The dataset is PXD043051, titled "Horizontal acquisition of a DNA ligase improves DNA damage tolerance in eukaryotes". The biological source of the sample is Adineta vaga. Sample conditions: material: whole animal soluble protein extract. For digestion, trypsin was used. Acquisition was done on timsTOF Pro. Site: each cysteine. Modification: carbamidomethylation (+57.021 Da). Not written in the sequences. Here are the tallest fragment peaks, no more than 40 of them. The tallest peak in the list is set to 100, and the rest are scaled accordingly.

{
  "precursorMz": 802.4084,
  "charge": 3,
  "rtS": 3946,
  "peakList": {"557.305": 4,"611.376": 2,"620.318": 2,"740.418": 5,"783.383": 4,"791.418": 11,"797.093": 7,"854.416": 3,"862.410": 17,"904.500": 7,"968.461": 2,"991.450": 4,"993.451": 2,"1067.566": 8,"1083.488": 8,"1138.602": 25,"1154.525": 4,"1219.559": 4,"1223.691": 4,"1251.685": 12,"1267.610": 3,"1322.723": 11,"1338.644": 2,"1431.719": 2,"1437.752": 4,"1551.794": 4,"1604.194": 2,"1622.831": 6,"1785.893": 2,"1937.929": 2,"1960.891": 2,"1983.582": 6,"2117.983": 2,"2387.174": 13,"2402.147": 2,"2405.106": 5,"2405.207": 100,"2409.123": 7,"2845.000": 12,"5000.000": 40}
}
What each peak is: 2405.207 p | 1138.602 b10 | 1251.685 b11 | 791.418 b7 | 1322.723 b12 | 1083.488 y9 | 1067.566 b9 | 904.500 b8 | 1622.831 b15 | 557.305 b5 | 1437.752 b13 | 783.383 y6 | 1154.525 y10 | 1551.794 b14 | 1223.691 a11 | 1267.610 y11 | 854.416 y7 | 620.318 y5 | 1338.644 y12 | 1785.893 b16 | 968.461 y8
Likeliest peptide: RTEVAPHLYAIADNAYSNMLR, 99%
Formula: C105H165N31O32S; Calculated mass: 2404.1958 Da; Precursor mass error: +3.2 ppm; Backbone bonds with an ion: 11 of 20